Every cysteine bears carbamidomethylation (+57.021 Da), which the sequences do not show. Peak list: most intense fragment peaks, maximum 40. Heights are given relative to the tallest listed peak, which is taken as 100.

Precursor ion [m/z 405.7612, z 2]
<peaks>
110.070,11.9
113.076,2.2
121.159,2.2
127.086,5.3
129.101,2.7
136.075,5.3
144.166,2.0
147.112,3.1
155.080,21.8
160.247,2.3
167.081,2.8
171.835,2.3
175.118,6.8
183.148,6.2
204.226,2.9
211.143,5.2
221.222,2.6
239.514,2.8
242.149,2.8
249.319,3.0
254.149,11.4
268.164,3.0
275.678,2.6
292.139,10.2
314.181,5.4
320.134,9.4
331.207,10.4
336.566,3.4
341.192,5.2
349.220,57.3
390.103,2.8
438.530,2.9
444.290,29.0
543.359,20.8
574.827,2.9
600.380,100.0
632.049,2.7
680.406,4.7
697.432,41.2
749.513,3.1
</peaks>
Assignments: {"331.207": "y(2)", "444.290": "y(3)", "543.359": "y(4)", "600.380": "y(5)", "697.432": "y(6)", "349.220": "y(6)(2+)", "211.143": "b(2)", "268.164": "b(3)", "314.181": "y(2)-17", "680.406": "y(6)-17", "183.148": "a(2)", "127.086": "int(PG-28)", "155.080": "int(PG)", "242.149": "int(LQ)", "254.149": "int(PGV)"}
Best candidate: IPGVLQR[+28.0313]
Reliability: less likely
Alternative assignments: LPGVLQR[+28.0313], less likely
Neutral mass: 809.508 Da

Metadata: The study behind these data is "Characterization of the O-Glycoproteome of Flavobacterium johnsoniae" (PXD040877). The specimen is from Flavobacterium johnsoniae UW101. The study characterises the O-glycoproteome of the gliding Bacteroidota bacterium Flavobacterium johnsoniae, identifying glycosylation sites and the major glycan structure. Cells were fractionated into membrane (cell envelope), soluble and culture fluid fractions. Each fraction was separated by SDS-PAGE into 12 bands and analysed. Recorded for this sample: strain: UW101; material: soluble fraction; extract: SDS-PAGE gel bands, trypsin digest. Digested with trypsin. The experiment used Orbitrap Fusion Lumos as its mass spectrometer.